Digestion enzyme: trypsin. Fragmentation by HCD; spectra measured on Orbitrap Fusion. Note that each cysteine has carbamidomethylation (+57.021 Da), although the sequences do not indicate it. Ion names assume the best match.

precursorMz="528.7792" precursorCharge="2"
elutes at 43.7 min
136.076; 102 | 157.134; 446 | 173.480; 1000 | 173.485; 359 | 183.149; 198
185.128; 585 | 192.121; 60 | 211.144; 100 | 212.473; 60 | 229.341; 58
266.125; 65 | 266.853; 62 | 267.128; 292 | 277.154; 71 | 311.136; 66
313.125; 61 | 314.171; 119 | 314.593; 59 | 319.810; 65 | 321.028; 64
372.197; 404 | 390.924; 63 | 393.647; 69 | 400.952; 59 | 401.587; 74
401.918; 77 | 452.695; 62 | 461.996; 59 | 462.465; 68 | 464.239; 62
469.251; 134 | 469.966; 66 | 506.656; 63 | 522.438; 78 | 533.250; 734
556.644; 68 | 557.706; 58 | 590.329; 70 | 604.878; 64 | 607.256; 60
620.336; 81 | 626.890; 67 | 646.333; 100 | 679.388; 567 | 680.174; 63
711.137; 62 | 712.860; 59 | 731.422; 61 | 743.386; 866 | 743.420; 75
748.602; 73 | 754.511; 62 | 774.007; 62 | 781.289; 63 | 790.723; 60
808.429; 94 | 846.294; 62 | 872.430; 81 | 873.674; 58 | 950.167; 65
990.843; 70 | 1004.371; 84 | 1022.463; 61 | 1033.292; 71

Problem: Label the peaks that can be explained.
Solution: 533.250 -> y4; 267.128 -> y4^2; 646.333 -> y5 +L; 743.386 -> y6 +P; 372.197 -> y6^2; 872.430 -> y7 +E; 185.128 -> b2 +LA; 314.171 -> b3 +E; 469.251 -> y4-CH4SO; 679.388 -> y6-CH4SO; 808.429 -> y7-CH4SO; 157.134 -> a2

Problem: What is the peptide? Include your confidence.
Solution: LAEPLPM(+15.99)NR (confidence 99%)

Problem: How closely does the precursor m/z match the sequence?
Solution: Calculated m/z 528.7790 implies an error of +0.5 ppm.